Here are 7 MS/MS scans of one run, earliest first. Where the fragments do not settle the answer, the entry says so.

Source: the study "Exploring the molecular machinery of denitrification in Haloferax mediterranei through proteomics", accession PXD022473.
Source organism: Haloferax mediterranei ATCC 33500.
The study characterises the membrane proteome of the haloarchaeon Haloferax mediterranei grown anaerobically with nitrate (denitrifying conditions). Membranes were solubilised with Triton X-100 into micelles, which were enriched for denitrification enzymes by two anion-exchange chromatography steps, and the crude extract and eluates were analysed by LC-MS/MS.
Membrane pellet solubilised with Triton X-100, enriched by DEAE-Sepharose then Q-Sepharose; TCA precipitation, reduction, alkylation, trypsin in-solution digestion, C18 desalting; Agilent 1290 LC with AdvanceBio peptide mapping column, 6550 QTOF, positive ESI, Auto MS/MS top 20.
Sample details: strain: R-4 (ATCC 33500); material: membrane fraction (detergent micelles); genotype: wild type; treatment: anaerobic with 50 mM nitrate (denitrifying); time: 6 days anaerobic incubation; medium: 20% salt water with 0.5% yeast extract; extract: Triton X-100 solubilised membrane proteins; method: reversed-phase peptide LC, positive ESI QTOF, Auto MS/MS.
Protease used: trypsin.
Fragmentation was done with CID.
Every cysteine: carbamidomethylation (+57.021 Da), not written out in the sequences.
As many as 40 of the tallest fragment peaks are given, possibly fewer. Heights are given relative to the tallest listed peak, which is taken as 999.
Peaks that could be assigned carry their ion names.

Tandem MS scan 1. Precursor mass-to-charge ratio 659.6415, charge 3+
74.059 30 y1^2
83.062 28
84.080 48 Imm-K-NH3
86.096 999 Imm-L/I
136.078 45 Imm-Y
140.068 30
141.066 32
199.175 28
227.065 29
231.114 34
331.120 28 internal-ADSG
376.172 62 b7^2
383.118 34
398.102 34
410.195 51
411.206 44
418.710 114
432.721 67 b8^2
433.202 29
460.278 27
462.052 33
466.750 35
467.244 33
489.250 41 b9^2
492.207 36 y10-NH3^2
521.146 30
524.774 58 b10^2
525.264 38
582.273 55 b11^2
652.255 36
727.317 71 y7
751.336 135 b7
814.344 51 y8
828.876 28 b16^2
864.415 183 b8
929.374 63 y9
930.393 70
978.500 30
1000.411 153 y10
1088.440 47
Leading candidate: LVHDN(+0.98)GNIIADSGEGYSSK
Conf.: 0.65
Other possibilities: LVHDNGN(+0.98)IIADSGEGYSSK (0.20)
Same sequence; the site is what is uncertain.
Protein match: DUF1508 domain-containing protein (HFX_2916, I3R8M6)

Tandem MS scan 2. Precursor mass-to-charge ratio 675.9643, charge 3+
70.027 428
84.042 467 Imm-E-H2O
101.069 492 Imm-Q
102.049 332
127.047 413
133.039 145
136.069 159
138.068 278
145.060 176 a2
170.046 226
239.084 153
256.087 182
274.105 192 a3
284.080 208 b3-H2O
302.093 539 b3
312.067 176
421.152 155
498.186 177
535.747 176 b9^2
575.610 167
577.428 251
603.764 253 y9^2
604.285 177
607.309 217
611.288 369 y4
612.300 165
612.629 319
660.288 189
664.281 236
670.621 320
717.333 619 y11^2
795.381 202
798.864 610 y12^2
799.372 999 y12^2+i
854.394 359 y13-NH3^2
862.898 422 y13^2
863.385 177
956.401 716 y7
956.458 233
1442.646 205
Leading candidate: N(+0.98)GEQYNLHIGQCIYCR
Conf.: 0.85
Other possibilities: something unlisted (0.15)
Calculated monoisotopic mass: 2024.8833 Da; Explained intensity: 54%; Protein match: (4Fe-4S)-binding protein (nuoI, I3R388)

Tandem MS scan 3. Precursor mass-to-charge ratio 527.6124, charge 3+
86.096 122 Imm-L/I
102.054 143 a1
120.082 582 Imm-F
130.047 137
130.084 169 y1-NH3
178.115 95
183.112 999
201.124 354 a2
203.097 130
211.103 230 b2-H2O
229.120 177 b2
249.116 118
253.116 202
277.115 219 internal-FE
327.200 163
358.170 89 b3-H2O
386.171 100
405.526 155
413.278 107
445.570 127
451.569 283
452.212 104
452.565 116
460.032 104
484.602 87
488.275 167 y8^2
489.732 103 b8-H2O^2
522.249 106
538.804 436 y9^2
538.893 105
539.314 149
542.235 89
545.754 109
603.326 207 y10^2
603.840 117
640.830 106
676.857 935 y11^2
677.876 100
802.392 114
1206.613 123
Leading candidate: EVFETAYRPDLIK
Conf.: 0.85
Other possibilities: something unlisted (0.15)
Calculated monoisotopic mass: 1579.8246 Da; Explained intensity: 49%; Protein match: Large ribosomal subunit protein uL4 (rpl4LP, I3R7Q8); Specificity: one end was not made by the enzyme

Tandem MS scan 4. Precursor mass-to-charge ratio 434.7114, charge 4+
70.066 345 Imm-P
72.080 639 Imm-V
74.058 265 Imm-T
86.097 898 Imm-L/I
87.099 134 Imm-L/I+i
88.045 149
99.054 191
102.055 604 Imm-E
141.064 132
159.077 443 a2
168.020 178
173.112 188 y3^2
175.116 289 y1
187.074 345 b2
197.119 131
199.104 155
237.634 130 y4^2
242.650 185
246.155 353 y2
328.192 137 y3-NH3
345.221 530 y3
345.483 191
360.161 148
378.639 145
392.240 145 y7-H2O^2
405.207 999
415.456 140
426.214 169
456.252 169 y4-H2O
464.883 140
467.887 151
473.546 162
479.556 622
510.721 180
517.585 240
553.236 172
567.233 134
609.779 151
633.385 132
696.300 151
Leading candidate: DALPEDQQLTLEVAR, carrying a calcium ion in place of two protons (+37.947 Da) at an undetermined site
Conf.: 0.40
Other possibilities: something unlisted (0.60)

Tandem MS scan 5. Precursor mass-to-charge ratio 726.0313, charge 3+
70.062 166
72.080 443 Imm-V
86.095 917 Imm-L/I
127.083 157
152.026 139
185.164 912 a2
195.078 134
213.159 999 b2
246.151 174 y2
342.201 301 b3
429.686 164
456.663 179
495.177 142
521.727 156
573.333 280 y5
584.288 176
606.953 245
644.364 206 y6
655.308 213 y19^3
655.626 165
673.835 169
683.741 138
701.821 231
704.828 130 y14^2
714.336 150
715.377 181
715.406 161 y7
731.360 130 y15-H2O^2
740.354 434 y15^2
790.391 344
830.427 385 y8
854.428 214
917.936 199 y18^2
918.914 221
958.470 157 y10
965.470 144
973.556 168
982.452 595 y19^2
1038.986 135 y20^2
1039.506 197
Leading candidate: VIEQQVAAELDGADAADVIAR, carrying a sodium ion in place of a proton (+21.982 Da) at an undetermined site
Conf.: 0.40
Other possibilities: something unlisted (0.60)

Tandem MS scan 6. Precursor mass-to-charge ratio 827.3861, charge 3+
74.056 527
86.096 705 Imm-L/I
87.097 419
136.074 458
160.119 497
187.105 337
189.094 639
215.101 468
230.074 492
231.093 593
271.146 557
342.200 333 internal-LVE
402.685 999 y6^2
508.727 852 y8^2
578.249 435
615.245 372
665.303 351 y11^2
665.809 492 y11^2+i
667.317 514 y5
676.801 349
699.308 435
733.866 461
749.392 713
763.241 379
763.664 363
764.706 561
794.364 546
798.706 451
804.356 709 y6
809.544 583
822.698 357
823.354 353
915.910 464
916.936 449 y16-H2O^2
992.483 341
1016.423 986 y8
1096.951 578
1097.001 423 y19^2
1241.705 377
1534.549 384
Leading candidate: TSVDNITEGLVELAPDHEDTFR, carrying a sodium ion in place of a proton (+21.982 Da) at an undetermined site
Conf.: 0.40
Other possibilities: something unlisted (0.60)

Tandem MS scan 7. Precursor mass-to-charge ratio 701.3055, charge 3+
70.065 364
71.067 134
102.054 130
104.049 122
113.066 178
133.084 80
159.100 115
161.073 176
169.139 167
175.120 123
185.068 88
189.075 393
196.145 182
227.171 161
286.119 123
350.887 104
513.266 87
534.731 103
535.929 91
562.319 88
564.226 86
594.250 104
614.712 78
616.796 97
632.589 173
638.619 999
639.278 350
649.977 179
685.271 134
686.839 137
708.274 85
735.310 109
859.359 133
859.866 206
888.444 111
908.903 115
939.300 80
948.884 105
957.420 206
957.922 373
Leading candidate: not identified